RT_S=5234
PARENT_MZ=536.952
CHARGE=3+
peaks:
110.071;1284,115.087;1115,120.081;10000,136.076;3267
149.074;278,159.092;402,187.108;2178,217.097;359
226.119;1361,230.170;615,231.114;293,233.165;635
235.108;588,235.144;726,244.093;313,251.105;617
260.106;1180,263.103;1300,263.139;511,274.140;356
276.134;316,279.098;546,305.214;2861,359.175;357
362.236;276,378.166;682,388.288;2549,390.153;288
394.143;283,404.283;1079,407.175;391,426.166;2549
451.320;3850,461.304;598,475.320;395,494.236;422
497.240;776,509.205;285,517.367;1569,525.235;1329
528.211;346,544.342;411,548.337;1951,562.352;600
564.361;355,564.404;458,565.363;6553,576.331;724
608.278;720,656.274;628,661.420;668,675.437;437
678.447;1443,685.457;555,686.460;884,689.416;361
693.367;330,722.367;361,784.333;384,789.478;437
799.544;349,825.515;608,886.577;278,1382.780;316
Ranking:
  FDYVMQFLNK[+304.2071], probability 0.99
Modifications: a TMTpro tag on K10
Elemental formula: C70[13C]7H114N14[15N]2O19S
Matched intensity: 64%
Cleavages seen: 8 of 9
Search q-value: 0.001
Protein match: Glutaminase kidney isoform, mitochondrial (Gls, P13264)
Taxon: Rattus norvegicus
Identified fragments: y1 (451.320), y2 (565.363), y3 (678.447), y4 (825.515), b2 (263.103), b3 (426.166), b4 (525.235), b5 (656.274), b6 (784.333), y2-NH3 (548.337), y3-NH3 (661.420), a2 (235.108), a4 (497.240), int YV-CO (235.144), int DY-CO (251.105), int MQ (260.106), int YV (263.139), int QF (276.134), int DY (279.098), int VMQ (359.175), int DYV (378.166), int MQF (407.175), int DYVM (509.205), F immonium (120.081), Y immonium (136.076), cleaved tag (305.214)

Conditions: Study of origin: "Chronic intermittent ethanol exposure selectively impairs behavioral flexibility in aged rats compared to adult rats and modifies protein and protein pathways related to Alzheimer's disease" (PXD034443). Sampled organism(s): Rattus norvegicus. Sample details: material: hippocampus; time: young adult (8 weeks old at start); tmt mix: ethanol gavage and water gavage rats; fraction: 14. Proteins were proteolysed with trypsin. Source instrument: Q Exactive HF.